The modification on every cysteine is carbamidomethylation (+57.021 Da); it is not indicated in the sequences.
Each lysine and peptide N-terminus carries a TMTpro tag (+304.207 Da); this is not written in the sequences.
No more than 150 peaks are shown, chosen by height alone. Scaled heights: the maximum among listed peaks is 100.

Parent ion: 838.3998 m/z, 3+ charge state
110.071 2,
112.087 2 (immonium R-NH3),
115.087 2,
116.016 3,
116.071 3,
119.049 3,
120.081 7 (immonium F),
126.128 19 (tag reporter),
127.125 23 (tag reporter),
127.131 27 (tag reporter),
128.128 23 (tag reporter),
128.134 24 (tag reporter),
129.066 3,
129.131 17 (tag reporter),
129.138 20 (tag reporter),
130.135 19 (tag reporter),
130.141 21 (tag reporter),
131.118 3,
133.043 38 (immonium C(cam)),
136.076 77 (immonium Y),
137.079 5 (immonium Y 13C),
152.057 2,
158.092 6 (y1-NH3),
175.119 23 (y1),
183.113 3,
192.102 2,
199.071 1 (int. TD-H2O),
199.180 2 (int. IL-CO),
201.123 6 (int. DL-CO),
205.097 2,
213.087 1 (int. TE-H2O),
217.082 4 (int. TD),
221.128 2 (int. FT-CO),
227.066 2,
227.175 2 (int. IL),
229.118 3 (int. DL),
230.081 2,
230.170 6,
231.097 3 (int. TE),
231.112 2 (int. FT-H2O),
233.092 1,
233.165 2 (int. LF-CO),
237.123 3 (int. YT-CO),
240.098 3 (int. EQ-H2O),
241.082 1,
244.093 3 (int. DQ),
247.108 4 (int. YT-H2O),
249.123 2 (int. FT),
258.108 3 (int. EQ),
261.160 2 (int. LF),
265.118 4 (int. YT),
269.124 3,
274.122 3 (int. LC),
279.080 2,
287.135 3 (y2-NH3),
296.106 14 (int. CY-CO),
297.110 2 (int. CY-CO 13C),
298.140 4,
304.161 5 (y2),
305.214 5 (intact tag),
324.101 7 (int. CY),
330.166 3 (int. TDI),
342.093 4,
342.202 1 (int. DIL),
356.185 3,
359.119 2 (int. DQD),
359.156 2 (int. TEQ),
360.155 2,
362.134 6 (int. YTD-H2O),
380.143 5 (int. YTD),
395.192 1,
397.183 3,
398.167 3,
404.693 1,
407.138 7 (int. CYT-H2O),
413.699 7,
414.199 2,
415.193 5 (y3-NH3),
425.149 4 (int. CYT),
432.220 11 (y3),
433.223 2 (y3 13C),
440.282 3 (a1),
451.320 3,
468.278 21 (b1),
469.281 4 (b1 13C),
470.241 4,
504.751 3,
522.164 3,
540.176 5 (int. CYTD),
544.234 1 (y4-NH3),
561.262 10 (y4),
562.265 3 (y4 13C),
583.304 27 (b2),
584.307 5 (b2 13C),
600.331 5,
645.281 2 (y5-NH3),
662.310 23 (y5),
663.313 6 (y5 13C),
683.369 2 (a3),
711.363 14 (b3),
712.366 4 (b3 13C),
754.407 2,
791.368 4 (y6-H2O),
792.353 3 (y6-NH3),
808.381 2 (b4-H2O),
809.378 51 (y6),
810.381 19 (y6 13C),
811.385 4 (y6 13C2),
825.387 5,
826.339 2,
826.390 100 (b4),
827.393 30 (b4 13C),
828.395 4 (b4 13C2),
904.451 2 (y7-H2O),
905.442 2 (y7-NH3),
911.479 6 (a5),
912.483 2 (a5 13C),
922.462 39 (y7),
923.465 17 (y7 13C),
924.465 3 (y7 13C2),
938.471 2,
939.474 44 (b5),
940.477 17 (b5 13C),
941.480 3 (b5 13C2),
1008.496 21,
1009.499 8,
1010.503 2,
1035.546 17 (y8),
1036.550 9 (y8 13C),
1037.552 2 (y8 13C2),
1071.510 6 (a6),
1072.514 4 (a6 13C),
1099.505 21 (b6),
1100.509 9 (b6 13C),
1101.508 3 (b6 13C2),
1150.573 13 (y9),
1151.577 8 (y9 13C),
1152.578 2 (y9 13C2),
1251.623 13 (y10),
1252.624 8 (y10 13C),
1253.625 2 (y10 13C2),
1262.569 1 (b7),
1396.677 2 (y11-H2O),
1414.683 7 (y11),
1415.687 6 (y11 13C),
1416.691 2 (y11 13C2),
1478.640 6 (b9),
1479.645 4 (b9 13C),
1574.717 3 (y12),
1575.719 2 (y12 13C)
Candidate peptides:
- YDQDLCYTDILFTEQER - 0.99
Calculated mass: 2512.1753 Da
Precursor mass error: +0.9 ppm
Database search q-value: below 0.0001
Source protein: 116 kDa U5 small nuclear ribonucleoprotein component (EFTUD2, Q15029)
Position in protein: 161-177
Species: Homo sapiens
Order not shown by the fragments: none

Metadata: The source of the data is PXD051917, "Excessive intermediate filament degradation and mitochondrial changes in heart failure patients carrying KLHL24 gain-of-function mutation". Sample source (organism): Homo sapiens. The peptides result from digestion with trypsin. Mass spectrometer: Orbitrap Exploris 480. Fragmentation method: HCD.